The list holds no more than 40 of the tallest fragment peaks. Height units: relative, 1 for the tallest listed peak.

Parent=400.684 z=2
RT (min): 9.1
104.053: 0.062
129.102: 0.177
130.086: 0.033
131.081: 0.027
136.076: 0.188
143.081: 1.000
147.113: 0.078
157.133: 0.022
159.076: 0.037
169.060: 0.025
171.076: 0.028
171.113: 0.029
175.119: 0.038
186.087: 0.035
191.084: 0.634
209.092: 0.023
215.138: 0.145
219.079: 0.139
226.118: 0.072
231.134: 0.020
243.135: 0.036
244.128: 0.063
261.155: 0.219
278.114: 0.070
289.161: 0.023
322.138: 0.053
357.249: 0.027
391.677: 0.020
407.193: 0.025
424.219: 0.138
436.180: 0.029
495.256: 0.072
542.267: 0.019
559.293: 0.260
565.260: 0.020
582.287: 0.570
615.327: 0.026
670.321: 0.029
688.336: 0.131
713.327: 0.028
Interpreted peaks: M immonium 104.053, y1-H2O 129.102, y1-NH3 130.086, int. SA-CO 131.081, Y immonium 136.076, y1 147.113, int. SA 159.076, a2 191.084, b2 219.079, y2-NH3 244.128, y2 261.155, a3 278.114, int. SAY 322.138, parent-H2O²⁺ 391.677, y3-NH3 407.193, y3 424.219, int. SAYN 436.180, y4 495.256, y5-NH3 565.260, y5 582.287, y6 713.327
Best hit: SMSAYNK [0.99]
Modifications: none | Molecular formula: C33H53N9O12S | Monoisotopic mass: 799.3534 Da | Bonds covered: 6 of 6 | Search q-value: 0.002 | Observed mass: 799.353 Da | Residues the ladder does not order: none

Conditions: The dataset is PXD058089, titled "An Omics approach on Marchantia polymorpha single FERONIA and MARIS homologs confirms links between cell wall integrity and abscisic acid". The sample was obtained from Marchantia polymorpha. Experimental condition: run type: fraction series; material: thallus with rhizoids; pooled conditions: Tak-1, Tak-2, Mpfer-1, Mpmri-1; extract: strong cation exchange fractionation; fraction: SCX fraction 5. Protease for the digest: trypsin. MS2 spectra: HCD, acquired on Q Exactive Plus.